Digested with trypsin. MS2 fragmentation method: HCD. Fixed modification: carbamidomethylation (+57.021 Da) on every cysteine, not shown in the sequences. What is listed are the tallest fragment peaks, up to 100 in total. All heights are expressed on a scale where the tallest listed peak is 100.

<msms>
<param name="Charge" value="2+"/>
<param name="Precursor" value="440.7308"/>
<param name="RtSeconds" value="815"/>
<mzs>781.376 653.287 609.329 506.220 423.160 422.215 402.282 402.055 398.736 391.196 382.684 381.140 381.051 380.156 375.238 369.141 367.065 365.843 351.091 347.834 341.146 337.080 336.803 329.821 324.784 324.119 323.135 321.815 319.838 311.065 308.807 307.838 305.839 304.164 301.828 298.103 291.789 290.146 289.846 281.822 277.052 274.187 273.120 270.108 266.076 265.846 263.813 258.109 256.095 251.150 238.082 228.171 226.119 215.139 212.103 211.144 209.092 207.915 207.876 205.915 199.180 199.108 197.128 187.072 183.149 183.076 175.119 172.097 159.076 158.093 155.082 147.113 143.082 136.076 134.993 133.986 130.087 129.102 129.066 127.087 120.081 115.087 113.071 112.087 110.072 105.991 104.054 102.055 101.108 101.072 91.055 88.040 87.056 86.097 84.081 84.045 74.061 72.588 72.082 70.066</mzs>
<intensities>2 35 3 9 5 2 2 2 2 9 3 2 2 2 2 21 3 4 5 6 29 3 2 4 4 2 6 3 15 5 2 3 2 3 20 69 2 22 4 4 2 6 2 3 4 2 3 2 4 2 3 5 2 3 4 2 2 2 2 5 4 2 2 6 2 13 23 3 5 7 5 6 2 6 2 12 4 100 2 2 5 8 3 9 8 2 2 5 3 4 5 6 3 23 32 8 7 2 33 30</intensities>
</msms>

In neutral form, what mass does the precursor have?
Result 879.447 Da; calc: (m/z − 1.00728) × 2.

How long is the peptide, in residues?
It contains 7 residues.

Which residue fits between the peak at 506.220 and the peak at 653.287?
A gap of 147.067 fits phenylalanine (F), residue mass 147.068.

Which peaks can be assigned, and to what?
72.082 (imm. V) | 74.061 (imm. T) | 84.081 (imm. K-NH3) | 88.040 (imm. D) | 101.108 (imm. K) | 112.087 (imm. R-NH3) | 120.081 (imm. F) | 158.093 (y1-NH3) | 175.119 (y1) | 211.144 (b2-NH3) | 228.171 (b2) | 273.120 (y2-NH3) | 290.146 (y2) | 375.238 (b3) | 382.684 (y6-NH3 2+) | 391.196 (y6 2+) | 506.220 (y4) | 653.287 (y5) | 781.376 (y6)

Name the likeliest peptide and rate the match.
VKFTDDR
Assignment confidence: confident

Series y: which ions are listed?
y1, y2, y4, y5 and y6.